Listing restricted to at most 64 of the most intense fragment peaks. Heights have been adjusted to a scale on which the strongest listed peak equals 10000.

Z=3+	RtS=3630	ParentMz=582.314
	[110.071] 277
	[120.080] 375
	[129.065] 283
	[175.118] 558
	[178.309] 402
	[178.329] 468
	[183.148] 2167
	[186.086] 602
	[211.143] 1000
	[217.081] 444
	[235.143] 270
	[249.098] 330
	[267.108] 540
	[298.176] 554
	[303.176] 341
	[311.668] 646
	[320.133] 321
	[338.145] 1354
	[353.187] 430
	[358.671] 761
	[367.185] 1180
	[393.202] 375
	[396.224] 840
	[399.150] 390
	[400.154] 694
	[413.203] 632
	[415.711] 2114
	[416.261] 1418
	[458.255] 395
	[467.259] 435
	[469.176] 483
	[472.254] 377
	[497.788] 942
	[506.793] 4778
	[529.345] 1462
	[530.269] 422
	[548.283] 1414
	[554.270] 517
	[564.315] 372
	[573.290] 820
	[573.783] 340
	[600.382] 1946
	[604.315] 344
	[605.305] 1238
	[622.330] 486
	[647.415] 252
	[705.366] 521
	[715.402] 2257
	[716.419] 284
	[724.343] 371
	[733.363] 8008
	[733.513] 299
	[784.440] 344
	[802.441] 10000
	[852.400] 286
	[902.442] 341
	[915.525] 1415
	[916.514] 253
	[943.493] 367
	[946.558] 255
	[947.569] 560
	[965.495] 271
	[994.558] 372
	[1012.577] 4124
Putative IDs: {"EHAPLGQPLSDAILQR": "99%"}
Chemical formula: C76H125N23O24
Calculated mass: 1743.9268 Da
Explained intensity: 81%
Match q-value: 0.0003
Observed mass: 1743.920 Da
Peaks accounted for:
175.12,y1
303.18,y2
416.26,y3
529.35,y4
600.38,y5
715.40,y6
802.44,y7
915.53,y8
1012.58,y9
506.79,y9++
267.11,b2
338.15,b3
548.28,b5
605.31,b6
733.36,b7
367.19,b7++
415.71,b8++
943.49,b9
472.25,b9++
994.56,y9-H2O
497.79,y9-H2O++
249.10,b2-H2O
320.13,b3-H2O
530.27,b5-H2O
358.67,b7-NH3++
705.37,a7
183.15,int PL-CO
186.09,int GQ
211.14,int PL
298.18,int PLS
396.22,int PLGQ
413.20,int PLSD
110.07,imm H

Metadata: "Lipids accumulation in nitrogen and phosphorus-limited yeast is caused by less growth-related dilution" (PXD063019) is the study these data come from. Species in the dataset: Yarrowia lipolytica and Rhodotorula toruloides. Conditions of this sample: strain: IFO0880; material: cells; method: label-free data-dependent acquisition, Orbitrap Fusion Lumos. Peptides were produced with trypsin as the protease. Tandem mass spectra were obtained by HCD.